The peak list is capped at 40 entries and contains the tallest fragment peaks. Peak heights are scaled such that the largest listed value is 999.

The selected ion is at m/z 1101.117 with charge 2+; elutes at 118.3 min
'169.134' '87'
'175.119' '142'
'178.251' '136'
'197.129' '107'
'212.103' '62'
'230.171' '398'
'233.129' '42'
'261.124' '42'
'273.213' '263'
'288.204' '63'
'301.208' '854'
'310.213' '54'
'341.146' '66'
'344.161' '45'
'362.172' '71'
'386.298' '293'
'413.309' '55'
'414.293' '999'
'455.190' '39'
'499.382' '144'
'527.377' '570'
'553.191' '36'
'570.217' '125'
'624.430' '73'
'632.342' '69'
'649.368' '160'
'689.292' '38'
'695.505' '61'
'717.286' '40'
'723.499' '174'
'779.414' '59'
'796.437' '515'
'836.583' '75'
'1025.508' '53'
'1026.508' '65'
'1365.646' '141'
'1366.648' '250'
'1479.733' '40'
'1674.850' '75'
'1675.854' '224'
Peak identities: y1 (175.119), y2 (288.204), y5 (649.368), y6 (796.437), y8 (1025.508), y11 (1365.646), y14 (1674.850), b1 (301.208), b2 (414.293), b3 (527.377), b4 (624.430), b5 (723.499), b6 (836.583), y5-NH3 (632.342), y6-NH3 (779.414), a1 (273.213), a2 (386.298), a3 (499.382), a5 (695.505), int. PV-CO (169.134), int. PV (197.129), int. PN (212.103), int. PY-CO (233.129), int. PY (261.124), int. LPV (310.213), int. PNE (341.146), int. PYT-H2O (344.161), int. PYT (362.172), int. PNEN (455.190), int. PNEND (570.217), int. PNENDF (717.286), whole tag (230.171), y8 isotope (1026.508)
Candidates:
1) [TMT6plex]-ALLPVIPNENDFPYTIR (near certain)
PTMs: a TMT 6/10/11-plex tag on the N-terminus
Bonds covered: 11 of 16
Neutral mass: 2200.219 Da

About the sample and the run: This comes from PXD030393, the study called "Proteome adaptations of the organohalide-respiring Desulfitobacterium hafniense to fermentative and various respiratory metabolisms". The sample was obtained from Desulfitobacterium hafniense DCB-2. Experimental condition: strain: DCB-2; material: cells; extract: OFF-Gel peptide fraction; fraction: 01. Proteins were subjected to digestion with trypsin. Instrument: Orbitrap Fusion Lumos; fragmentation: HCD.